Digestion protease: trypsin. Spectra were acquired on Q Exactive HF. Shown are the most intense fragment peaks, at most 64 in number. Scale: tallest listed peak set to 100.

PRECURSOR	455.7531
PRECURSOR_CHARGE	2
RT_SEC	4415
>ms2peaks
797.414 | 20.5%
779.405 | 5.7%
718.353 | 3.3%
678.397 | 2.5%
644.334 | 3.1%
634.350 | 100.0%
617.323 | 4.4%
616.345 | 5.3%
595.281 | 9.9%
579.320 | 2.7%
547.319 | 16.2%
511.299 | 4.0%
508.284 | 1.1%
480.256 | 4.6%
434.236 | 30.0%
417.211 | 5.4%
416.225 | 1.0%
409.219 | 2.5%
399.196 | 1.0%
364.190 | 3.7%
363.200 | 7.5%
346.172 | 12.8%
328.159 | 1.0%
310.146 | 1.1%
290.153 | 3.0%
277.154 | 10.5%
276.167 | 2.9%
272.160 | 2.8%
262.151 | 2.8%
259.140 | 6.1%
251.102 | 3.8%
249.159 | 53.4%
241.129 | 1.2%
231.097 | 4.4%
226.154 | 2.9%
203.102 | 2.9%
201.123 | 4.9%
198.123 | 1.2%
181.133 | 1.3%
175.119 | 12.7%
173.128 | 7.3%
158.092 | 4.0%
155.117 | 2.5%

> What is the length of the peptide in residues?
8 residues in total.

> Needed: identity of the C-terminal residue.
Arginine (R).

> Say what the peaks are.
175.119 y1, 276.167 y2, 363.200 y3, 434.236 y4, 547.319 y5, 634.350 y6, 797.414 y7, 277.154 b2, 364.190 b3, 158.092 y1-NH3, 416.225 y4-H2O, 417.211 y4-NH3, 616.345 y6-H2O, 779.405 y7-H2O, 346.172 b3-H2O, 617.323 b6-H2O, 249.159 a2, 173.128 internal SI-CO, 201.123 internal SI, 251.102 internal YS, 272.160 internal SIA

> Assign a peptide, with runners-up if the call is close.
LYSIASTR
Assignment confidence: 0.98
Other candidates: none close

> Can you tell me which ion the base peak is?
For m/z 634.350, the assignment is y6: the last 6 residues (SIASTR), charge 1+.

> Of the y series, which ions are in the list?
y1, y2, y3, y4, y5, y6 and y7.